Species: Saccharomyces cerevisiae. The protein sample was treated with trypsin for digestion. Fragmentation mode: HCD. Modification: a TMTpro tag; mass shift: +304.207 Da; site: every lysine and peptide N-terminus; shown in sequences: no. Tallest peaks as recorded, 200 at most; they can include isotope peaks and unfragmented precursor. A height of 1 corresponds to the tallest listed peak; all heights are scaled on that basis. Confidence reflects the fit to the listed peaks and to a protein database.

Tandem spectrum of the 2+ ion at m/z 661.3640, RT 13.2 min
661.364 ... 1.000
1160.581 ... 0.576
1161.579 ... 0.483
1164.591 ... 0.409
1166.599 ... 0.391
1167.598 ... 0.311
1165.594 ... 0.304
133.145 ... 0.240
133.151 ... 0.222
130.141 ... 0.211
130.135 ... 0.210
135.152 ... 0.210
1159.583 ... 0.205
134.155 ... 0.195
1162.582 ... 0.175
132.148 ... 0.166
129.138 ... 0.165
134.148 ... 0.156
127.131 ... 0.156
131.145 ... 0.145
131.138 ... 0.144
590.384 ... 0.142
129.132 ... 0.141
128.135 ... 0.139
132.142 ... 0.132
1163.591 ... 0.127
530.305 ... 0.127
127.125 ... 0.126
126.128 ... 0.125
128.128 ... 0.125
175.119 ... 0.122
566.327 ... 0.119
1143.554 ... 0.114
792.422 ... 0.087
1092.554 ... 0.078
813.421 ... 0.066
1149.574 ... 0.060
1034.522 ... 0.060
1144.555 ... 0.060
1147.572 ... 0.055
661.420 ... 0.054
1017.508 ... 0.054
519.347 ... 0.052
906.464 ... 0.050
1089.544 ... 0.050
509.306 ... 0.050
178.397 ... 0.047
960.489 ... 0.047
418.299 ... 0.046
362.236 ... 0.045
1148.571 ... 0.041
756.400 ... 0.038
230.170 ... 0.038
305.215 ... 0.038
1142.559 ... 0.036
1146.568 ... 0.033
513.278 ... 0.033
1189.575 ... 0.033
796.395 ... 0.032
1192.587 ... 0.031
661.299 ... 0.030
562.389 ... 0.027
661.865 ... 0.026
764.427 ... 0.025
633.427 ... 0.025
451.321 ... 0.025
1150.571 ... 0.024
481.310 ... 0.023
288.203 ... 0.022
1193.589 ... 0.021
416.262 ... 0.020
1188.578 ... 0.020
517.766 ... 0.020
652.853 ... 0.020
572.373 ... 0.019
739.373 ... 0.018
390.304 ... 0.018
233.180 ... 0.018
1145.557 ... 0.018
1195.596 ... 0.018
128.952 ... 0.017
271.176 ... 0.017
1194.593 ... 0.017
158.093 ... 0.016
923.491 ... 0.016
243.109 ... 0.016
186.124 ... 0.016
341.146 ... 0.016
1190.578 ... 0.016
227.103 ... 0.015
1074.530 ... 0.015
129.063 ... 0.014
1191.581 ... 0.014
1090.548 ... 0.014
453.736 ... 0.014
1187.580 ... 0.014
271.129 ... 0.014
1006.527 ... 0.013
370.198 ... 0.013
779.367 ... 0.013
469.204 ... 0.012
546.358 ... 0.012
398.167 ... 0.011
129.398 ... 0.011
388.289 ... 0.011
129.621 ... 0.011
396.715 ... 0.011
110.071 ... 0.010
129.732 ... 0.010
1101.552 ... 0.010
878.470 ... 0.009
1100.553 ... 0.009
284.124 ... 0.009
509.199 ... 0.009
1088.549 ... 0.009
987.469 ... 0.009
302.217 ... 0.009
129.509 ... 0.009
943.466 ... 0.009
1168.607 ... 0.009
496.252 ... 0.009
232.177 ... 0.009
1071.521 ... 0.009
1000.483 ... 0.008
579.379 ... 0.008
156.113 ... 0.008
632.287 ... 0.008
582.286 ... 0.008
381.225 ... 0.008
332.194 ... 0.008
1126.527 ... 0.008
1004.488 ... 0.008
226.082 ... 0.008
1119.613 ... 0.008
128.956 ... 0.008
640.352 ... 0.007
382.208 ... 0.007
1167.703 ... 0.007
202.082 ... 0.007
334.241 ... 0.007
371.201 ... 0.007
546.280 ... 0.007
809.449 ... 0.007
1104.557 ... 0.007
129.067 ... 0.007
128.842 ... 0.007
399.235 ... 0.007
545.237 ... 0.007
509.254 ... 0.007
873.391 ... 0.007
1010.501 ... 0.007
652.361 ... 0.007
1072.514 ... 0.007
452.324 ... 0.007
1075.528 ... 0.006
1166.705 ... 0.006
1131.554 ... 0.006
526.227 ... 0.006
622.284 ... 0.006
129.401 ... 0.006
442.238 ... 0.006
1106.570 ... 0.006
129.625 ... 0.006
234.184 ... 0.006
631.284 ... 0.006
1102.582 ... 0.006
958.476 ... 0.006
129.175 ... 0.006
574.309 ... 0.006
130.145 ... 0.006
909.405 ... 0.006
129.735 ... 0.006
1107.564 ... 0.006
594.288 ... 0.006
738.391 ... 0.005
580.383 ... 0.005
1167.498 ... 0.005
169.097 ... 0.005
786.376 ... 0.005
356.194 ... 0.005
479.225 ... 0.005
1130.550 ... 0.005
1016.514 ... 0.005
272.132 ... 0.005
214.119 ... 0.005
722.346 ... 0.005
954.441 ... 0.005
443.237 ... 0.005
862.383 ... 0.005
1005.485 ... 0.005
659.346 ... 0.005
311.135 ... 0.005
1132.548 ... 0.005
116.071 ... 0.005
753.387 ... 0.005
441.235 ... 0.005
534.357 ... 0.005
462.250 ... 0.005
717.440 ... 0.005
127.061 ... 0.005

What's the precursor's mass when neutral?
It is 1320.713 Da, since (m/z − 1.00728) × 2 gives that value.

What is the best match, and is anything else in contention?
GFGPENQLR
Reliability: 99%

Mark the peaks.
126.13 reporter | 127.13 reporter | 127.13 reporter | 128.13 reporter | 128.14 reporter | 129.13 reporter | 129.14 reporter | 130.14 reporter | 130.14 reporter | 130.15 reporter | 131.14 reporter | 131.15 reporter | 132.14 reporter | 132.15 reporter | 133.15 reporter | 133.15 reporter | 134.15 reporter | 134.16 reporter | 135.15 reporter | 158.09 y1-NH3 | 175.12 y1 | 271.18 y2-NH3 | 284.12 internal GPE | 288.20 y2 | 305.22 intact tag | 334.24 a1 | 341.15 internal PEN | 356.19 internal NQL | 362.24 b1 | 398.17 internal GPEN | 399.24 y3-NH3 | 416.26 y3 | 469.20 internal PENQ | 481.31 a2 | 509.31 b2 | 513.28 y4-NH3 | 530.31 y4 | 566.33 b3 | 582.29 internal PENQL | 652.36 precursor-H2O(2+) | 652.85 precursor-NH3(2+) | 659.35 y5 | 661.36 precursor(2+) | 661.87 precursor(2+)+i | 738.39 y6-H2O | 739.37 y6-NH3 | 756.40 y6 | 764.43 a5 | 792.42 b5 | 796.40 y7-NH3 | 813.42 y7 | 878.47 a6 | 906.46 b6 | 943.47 y8-NH3 | 960.49 y8 | 1006.53 a7 | 1016.51 b7-H2O | 1034.52 b7

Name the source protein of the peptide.
Mitochondrial import inner membrane translocase subunit TIM12 (TIM12, P32830), residues 85 to 93.